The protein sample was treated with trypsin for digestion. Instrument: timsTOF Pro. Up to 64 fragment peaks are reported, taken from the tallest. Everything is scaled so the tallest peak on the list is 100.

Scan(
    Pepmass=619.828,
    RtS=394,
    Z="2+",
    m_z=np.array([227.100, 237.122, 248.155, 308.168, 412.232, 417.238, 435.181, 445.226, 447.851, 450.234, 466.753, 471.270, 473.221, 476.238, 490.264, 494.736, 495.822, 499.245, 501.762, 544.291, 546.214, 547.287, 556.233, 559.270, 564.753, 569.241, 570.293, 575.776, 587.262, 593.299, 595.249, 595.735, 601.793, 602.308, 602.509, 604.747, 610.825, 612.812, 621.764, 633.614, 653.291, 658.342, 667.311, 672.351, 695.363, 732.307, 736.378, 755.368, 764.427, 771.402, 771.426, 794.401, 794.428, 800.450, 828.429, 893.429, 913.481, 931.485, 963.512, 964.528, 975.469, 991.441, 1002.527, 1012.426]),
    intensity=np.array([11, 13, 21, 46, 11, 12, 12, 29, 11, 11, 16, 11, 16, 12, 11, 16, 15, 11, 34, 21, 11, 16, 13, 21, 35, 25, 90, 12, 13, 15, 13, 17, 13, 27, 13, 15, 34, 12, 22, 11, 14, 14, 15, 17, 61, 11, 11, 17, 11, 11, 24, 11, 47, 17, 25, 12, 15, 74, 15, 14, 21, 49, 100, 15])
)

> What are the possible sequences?
1. VHAHVNLGYTK [secure]

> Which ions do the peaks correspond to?
248.155 = y2, 308.168 = b3, 445.226 = b4, 450.234 = y4-18, 501.762 = y9^2+, 544.291 = b5, 570.293 = y10^2+, 610.825 = prec-18^2+, 658.342 = b6, 695.363 = y6, 771.426 = b7, 794.428 = y7, 828.429 = b8, 913.481 = y8-18, 931.485 = y8, 1002.527 = y9

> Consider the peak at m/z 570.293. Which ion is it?
Identity of m/z 570.293: y10^2+ - the last 10 residues (HAHVNLGYTK), charge 2+.

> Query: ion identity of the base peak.
It is y9 at m/z 1002.527: the last 9 residues (AHVNLGYTK), charge 1+.